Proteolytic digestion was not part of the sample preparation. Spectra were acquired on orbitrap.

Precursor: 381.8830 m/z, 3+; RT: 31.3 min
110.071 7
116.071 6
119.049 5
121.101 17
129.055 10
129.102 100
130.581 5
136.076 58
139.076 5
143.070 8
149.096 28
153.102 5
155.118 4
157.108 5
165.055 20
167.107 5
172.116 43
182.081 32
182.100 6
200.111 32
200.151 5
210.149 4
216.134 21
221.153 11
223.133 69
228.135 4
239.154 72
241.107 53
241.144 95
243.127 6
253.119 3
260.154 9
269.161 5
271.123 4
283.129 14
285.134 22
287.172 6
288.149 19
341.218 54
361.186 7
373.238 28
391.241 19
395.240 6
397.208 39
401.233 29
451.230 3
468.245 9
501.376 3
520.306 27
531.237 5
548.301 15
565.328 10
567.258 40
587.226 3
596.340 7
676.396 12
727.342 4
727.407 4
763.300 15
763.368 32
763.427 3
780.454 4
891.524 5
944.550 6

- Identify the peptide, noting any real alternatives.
  RMLFKSKAY (99%)

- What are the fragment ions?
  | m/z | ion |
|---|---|
| 136.076 | imm(Y) |
| 182.081 | y1 |
| 253.119 | y2 |
| 260.154 | a2 |
| 271.123 | b2-NH3 |
| 288.149 | b2 |
| 373.238 | a3 |
| 401.233 | b3 |
| 468.245 | y4 |
| 520.306 | a4 |
| 548.301 | b4 |
| 596.340 | y5 |
| 676.396 | b5 |
| 763.427 | b6 |
| 891.524 | b7 |
| 944.550 | b8-H2O |

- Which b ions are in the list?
  b2, b3, b4, b5, b6 and b7.

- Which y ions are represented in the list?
  y1, y2, y4 and y5.

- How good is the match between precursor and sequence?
  +0.1 ppm, based on a calculated m/z of 381.8830.